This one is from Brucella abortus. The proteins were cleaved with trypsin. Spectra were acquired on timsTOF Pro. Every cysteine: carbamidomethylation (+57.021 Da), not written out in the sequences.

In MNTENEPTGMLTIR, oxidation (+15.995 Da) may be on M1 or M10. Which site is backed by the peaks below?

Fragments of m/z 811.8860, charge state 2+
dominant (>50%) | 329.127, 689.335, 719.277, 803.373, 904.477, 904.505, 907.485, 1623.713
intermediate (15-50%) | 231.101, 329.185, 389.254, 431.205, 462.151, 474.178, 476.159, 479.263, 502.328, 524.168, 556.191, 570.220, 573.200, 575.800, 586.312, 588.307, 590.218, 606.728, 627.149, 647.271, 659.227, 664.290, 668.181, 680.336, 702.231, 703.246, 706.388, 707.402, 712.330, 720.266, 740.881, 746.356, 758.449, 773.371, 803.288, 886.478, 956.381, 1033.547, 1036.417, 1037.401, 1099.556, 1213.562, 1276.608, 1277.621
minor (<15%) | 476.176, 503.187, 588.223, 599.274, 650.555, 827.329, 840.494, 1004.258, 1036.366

The site that agrees with y12++ at 689.335, b6 at 719.277 and y8 at 904.505 is M10 and not M1. M10 is the modified position, so the peptide reads MNTENEPTGM[Oxidation]LTIR.

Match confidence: 90%
Peaks accounted for: y8 = 904.51 | y12++ = 689.34 | b6 = 719.28 | precursor-NH3++ = 803.37 | b3-H2O = 329.13 | b5 = 590.22 | y12-H2O++ = 680.34 | y9 = 1033.55 | y13++ = 746.36 | y4 = 502.33 | b9-H2O = 956.38 | y11 isotope = 1277.62 | b6-NH3 = 702.23 | y3 = 389.25 | b5-NH3 = 573.20 | y11 = 1276.61 | y8-H2O = 886.48 | y6 = 706.39 | b4 = 476.18 | y8-CH4SO = 840.49